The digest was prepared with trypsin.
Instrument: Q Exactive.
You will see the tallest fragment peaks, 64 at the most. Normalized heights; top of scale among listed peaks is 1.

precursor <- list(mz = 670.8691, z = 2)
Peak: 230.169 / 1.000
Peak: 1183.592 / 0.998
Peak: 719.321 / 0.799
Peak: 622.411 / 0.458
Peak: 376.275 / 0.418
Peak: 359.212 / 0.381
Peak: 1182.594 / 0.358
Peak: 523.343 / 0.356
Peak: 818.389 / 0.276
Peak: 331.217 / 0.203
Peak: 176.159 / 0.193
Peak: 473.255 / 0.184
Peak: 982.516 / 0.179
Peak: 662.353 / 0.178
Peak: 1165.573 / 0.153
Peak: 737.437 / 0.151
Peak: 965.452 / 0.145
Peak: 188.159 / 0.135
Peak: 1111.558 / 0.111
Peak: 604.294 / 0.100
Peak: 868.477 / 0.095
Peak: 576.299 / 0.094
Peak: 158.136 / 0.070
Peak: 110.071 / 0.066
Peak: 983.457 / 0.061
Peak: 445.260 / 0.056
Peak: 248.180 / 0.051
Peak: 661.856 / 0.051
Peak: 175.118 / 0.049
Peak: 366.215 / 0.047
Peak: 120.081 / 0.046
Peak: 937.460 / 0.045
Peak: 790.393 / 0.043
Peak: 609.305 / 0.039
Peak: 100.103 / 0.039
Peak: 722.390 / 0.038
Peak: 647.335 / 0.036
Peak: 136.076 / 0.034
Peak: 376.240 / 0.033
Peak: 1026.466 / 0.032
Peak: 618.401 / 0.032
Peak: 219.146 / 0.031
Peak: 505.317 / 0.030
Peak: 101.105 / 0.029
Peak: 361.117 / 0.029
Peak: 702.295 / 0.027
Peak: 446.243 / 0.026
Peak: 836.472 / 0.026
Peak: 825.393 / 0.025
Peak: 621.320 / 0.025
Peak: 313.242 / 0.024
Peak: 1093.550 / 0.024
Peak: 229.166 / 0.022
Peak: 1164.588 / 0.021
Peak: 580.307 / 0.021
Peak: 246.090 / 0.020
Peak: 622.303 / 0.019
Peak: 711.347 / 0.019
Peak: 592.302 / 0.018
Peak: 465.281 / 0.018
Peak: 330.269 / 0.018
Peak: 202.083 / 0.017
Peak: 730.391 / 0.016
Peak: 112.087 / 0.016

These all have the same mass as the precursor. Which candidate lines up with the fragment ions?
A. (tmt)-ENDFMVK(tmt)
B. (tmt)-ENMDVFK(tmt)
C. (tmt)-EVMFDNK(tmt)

B fits best. b and y ions matched: 6 for A, 12 for B and 4 for C.

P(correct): 99%
Interpreted peaks:
376.275	y1
523.343	y2
622.411	y3
737.437	y4
868.477	y5
982.516	y6
359.212	b1
473.255	b2
604.294	b3
719.321	b4
818.389	b5
965.452	b6
702.295	b4-NH3
331.217	a1
445.260	a2
576.299	a3
790.393	a5
937.460	a6
661.856	p-H2O(2+)
662.353	p-NH3(2+)
246.090	int. NM
361.117	int. NMD
120.081	imm F
230.169	tag ion